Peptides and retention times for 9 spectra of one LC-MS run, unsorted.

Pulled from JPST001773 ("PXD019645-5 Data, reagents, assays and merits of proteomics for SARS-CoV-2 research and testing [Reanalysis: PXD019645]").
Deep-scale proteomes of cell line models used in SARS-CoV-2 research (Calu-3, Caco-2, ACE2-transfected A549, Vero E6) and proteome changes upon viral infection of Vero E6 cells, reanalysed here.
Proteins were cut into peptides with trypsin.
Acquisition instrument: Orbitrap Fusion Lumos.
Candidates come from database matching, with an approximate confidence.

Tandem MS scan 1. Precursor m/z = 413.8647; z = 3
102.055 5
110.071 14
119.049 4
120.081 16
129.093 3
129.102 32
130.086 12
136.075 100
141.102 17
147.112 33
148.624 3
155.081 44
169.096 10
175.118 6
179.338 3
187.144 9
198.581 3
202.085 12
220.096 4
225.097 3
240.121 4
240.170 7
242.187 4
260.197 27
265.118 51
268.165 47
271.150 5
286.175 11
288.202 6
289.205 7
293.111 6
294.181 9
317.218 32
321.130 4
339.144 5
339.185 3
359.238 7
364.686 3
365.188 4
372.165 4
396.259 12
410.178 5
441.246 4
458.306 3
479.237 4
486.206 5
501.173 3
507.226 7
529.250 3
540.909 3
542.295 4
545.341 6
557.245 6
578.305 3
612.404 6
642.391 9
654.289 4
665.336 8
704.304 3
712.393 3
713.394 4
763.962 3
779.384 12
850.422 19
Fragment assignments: y1 +K at 147.112 | y2 +F at 294.181 | y3 +F at 441.246 | y4 +H at 578.305 | y5 +S at 665.336 | y6 +N at 779.384 | y7 +A at 850.422 | b2 +YE at 293.111 | y1-H2O at 129.102 | y1-NH3 at 130.086 | a2 at 265.118 | int PA-CO at 141.102 | int PA at 169.096 | int SH at 225.097 | int SHF at 372.165 | int ANSH at 410.178 | int NSHF at 486.206 | int PANSH at 507.226 | Imm-E at 102.055 | Imm-H at 110.071 | Imm-F at 120.081 | Imm-Y at 136.075
Candidate sequences:
#1 YEPANSHFFK, probability 99%
RT (min): 6.0

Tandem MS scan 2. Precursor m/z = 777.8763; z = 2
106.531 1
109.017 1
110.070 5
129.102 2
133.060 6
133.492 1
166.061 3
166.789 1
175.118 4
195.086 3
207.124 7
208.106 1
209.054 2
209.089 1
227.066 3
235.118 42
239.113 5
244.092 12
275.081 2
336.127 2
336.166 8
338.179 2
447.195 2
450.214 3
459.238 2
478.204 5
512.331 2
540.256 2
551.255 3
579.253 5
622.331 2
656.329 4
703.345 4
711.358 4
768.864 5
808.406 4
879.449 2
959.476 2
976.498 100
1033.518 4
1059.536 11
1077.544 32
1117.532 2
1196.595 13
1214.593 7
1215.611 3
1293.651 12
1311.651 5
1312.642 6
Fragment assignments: y1 +R at 175.118 | y2 +Y at 338.179 | y5 +NAV at 622.331 | y6 +W at 808.406 | y7 +A at 879.449 | y8 +P at 976.498 | y9 +T at 1077.544 | y10 +H at 1214.593 | y11 +P at 1311.651 | y11²⁺ at 656.329 | b2 +DQ at 244.092 | b4 +PH at 478.204 | b5 +T at 579.253 | y8-NH3 at 959.476 | y9-H2O at 1059.536 | y10-H2O at 1196.595 | y11-H2O at 1293.651 | y12-H2O²⁺ at 711.358 | b2-NH3 at 227.066 | a5 at 551.255 | parent-H2O²⁺ at 768.864 | int PH-CO at 207.124 | int PH at 235.118 | int HT at 239.113 | int PHT at 336.166 | int PAWNA at 540.256 | Imm-H at 110.070
Candidate sequences:
#1 DQPHTPAWNAVYR, probability 99%
RT (min): 8.3

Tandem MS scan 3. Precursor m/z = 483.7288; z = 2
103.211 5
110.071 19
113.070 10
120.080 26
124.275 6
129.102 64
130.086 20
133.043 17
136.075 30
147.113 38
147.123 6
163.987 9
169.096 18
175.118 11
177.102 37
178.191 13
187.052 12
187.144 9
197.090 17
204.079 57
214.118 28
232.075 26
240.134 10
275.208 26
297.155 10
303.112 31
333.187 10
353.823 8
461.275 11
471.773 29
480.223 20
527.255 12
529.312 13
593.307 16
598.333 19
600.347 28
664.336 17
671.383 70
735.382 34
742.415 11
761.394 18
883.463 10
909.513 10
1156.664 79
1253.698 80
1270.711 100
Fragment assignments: y1 +R at 175.118 | y3 +AS at 333.187 | y4 +M[Oxidation] at 480.223 | y5 +L at 593.307 | y5²⁺ at 297.155 | y7 +AA at 735.382 | b2 +C[Carbamidomethyl]A at 232.075 | b3 +A at 303.112 | y5-CH4SO at 529.312 | y6-CH4SO at 600.347 | y7-CH4SO at 671.383 | y8-CH4SO at 742.415 | a1 at 133.043 | a2 at 204.079 | int AAA at 214.118
Candidate sequences:
#1 C[Carbamidomethyl]AAALM[Oxidation]ASR, probability 99%
RT (min): 3.7

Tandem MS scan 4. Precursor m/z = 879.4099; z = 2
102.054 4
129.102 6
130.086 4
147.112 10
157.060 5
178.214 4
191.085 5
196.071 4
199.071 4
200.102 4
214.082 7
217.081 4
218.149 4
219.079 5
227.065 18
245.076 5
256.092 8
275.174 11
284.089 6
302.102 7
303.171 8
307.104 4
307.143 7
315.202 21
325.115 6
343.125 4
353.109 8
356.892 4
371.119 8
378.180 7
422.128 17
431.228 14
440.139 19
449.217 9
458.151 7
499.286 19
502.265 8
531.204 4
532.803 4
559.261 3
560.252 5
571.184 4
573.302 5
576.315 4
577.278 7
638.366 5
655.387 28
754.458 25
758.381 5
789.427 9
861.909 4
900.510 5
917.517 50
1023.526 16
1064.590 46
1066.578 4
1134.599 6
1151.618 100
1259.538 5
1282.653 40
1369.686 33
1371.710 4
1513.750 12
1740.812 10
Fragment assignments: y1 +K at 147.112 | y2 +A at 218.149 | y3 +P at 315.202 | y5 +PS at 499.286 | y6 +R at 655.387 | y7 +V at 754.458 | y8 +Y at 917.517 | y9 +F at 1064.590 | y9²⁺ at 532.803 | y10 +S at 1151.618 | y10²⁺ at 576.315 | y11 +M at 1282.653 | y12 +S at 1369.686 | y14 +GS at 1513.750 | b2 +ED at 245.076 | b3 +G at 302.102 | b11 at 1259.538 | y1-H2O at 129.102 | y1-NH3 at 130.086 | y6-NH3 at 638.366 | y8-NH3 at 900.510 | y10-NH3 at 1134.599 | b2-H2O at 227.065 | b3-H2O at 284.089 | b4-H2O at 371.119 | b5-H2O at 458.151 | a1 at 102.054 | a2 at 217.081 | int SM-CO at 191.085 | int SM at 219.079
Candidate sequences:
#1 EDGSSMSFYVRPSPAK, probability 99%
RT (min): 8.1

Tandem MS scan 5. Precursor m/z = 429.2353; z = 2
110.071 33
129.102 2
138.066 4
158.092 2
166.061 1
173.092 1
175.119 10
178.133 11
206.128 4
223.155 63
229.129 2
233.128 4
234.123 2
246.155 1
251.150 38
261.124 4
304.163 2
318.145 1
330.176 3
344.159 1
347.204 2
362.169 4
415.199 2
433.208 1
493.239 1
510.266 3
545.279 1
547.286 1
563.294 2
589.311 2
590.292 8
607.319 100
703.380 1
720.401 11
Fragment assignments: y1 +R at 175.119 | y2 +A at 246.155 | y3 +T at 347.204 | y4 +Y at 510.266 | y5 +P at 607.319 | y5²⁺ at 304.163 | y6 +L at 720.401 | b2 +HL at 251.150 | y1-NH3 at 158.092 | y2-NH3 at 229.129 | y3-NH3 at 330.176 | y4-NH3 at 493.239 | y5-H2O at 589.311 | y5-NH3 at 590.292 | y6-NH3 at 703.380 | a2 at 223.155 | int TA at 173.092 | int PY-CO at 233.128 | int PY at 261.124 | int PYT-H2O at 344.159 | int PYT at 362.169 | int PYTA at 433.208 | Imm-H at 110.071
Candidate sequences:
#1 HLPYTAR, probability 99%
RT (min): 3.5

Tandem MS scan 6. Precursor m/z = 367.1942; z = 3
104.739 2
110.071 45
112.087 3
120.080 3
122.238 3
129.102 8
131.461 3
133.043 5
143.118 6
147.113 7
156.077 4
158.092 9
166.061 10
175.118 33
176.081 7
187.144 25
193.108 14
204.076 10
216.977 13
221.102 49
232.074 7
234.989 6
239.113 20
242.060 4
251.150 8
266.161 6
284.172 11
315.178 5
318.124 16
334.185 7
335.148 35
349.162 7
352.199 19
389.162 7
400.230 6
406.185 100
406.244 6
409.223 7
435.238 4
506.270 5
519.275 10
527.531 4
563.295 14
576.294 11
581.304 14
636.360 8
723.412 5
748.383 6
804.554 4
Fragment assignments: y1 +R at 175.118 | y2 +C[Carbamidomethyl] at 335.148 | y3 +A at 406.185 | y4 +L at 519.275 | y5 +G at 576.294 | y7 +TA at 748.383 | b3 +TIH at 352.199 | b6 +TAG at 581.304 | y1-NH3 at 158.092 | y2-NH3 at 318.124 | y3-NH3 at 389.162 | b3-H2O at 334.185 | b4-H2O at 435.238 | b5-H2O at 506.270 | b6-H2O at 563.295 | a2 at 187.144 | int HT-H2O at 221.102 | int AC[Carbamidomethyl] at 232.074 | int HT at 239.113 | int IH at 251.150 | Imm-H at 110.071 | Imm-R-NH3 at 112.087 | Imm-C(cam) at 133.043
Candidate sequences:
#1 TIHTAGLAC[Carbamidomethyl]R, probability 98%
RT (min): 3.7

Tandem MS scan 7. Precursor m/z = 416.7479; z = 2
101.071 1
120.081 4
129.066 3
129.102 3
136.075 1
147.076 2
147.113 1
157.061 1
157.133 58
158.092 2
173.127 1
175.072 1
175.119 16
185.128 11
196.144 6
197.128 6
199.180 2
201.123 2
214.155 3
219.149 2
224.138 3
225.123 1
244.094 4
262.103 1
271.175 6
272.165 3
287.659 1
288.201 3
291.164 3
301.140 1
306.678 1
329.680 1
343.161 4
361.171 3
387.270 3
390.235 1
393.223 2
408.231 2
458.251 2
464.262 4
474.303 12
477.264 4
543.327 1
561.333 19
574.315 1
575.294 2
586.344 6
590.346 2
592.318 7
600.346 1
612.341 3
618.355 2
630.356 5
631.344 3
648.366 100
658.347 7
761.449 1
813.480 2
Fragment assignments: y1 +R at 175.119 | y2 +I at 288.201 | y3 +V at 387.270 | y4 +S at 474.303 | y5 +S at 561.333 | y6 +S at 648.366 | y7 +L at 761.449 | b2 +AL at 185.128 | y1-NH3 at 158.092 | y2-NH3 at 271.175 | y5-H2O at 543.327 | y6-H2O at 630.356 | y6-NH3 at 631.344 | a2 at 157.133 | parent-NH3²⁺ at 408.231 | int SS-CO at 147.076 | int SS-H2O at 157.061 | int LS-CO at 173.127 | int SS at 175.072 | int LS at 201.123 | int SSS-H2O at 244.094 | int SSS at 262.103 | int SSSV at 361.171
Candidate sequences:
#1 ALSSSVIR, probability 99%
RT (min): 5.8

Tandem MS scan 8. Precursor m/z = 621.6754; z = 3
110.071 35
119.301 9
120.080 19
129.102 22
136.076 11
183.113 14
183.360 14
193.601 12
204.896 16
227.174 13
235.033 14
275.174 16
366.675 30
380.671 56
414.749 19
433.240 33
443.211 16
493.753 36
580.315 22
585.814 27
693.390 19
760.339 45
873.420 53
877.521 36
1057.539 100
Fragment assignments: y2 +QK at 275.174 | y4 +SA at 433.240 | y5 +F at 580.315 | y6 +L at 693.390 | y8 +AL at 877.521 | b7 at 760.339 | b7²⁺ at 380.671 | b8 +L at 873.420 | b9²⁺ +L at 493.753 | b10 +A at 1057.539 | b11²⁺ +L at 585.814 | y1-H2O at 129.102 | int LL at 227.174 | Imm-H at 110.071 | Imm-F at 120.080
Candidate sequences:
#1 DDAHALHLLALLFSAQK, probability 99%
RT (min): 16.1

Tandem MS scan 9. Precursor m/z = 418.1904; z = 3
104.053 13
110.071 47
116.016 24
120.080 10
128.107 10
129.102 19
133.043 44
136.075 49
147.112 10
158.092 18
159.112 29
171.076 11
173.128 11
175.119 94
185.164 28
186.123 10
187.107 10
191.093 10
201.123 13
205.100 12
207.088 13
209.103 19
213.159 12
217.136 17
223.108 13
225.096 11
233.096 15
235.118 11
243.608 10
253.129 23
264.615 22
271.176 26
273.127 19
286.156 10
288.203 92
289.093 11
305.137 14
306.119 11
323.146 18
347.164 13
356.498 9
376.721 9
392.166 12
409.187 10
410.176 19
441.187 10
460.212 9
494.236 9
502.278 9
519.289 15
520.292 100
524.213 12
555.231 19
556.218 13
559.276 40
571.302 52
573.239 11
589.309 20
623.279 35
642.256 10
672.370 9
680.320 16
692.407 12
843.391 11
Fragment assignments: y1 +R at 175.119 | y2 +I at 288.203 | y4 +TM at 520.292 | y5 +C[Carbamidomethyl] at 680.320 | y6 +Y at 843.391 | y8³⁺ +HS at 356.498 | b3 +NAH at 323.146 | b4 +S at 410.176 | b5 +Y at 573.239 | y2-NH3 at 271.176 | y4-H2O at 502.278 | b3-H2O at 305.137 | b3-NH3 at 306.119 | b4-H2O at 392.166 | b5-H2O at 555.231 | b5-NH3 at 556.218 | a2 at 158.092 | int TM-CO at 205.100 | int HS-H2O at 207.088 | int AH at 209.103 | int HS at 225.096 | int TM at 233.096 | Imm-M at 104.053 | Imm-H at 110.071 | Imm-C(cam) at 133.043 | Imm-Y at 136.075
Candidate sequences:
#1 NAHSYC[Carbamidomethyl]TMIR, probability 99%
RT (min): 4.6